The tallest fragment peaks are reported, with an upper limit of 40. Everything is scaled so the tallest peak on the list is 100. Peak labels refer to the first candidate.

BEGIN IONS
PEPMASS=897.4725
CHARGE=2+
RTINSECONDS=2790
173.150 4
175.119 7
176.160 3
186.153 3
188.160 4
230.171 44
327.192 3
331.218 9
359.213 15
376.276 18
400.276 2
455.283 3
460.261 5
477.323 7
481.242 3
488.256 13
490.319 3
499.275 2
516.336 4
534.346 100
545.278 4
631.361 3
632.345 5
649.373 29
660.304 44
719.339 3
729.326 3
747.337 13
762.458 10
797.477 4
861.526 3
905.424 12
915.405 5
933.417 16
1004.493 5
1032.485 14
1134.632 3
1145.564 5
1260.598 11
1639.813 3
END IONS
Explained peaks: whole tag (230.171) | a1 (331.218) | b1 (359.213) | y1 (376.276) | a2 (460.261) | y2 (477.323) | b2 (488.256) | y3-H2O (516.336) | y3 (534.346) | b3 (545.278) | y4-H2O (631.361) | y4-NH3 (632.345) | y4 (649.373) | b4 (660.304) | a5 (719.339) | b5-H2O (729.326) | b5 (747.337) | y5 (762.458) | y6 (861.526) | a6 (905.424) | b6-H2O (915.405) | b6 (933.417) | a7 (1004.493) | b7 (1032.485) | y8 (1134.632) | b8 (1145.564) | b9 (1260.598)
Top hit: [TMT6plex]-EEGDSWVLN[Deamidated]GTK[TMT6plex]
Assignment confidence: very strong, 99%
Other possibilities: none found
Modifications: a TMT 6/10/11-plex tag on the N-terminus, deamidation on N9 and a TMT 6/10/11-plex tag on K12
Calculated mass: 1792.9249 Da
Matched intensity: 90%
Backbone bonds with an ion: 11 of 11
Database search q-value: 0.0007
From protein: Short-chain specific acyl-CoA dehydrogenase, mitochondrial (Acads, Q07417)
Residues: 172-183
Stretches of unproven order: none

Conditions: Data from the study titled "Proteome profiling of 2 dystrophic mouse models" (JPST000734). The sample derives from Mus musculus. Conditions of this sample: strain: C57BL/6 background; material: tibialis anterior muscle; health: mixed: healthy and Duchenne muscular dystrophy models; time: 80 weeks of age; multiplexed genotypes: wild type, mdx, mdx52 (3 mice each); fraction: IEF fraction 03. Protease: trypsin. Note that the data were acquired on Q Exactive with HCD fragmentation.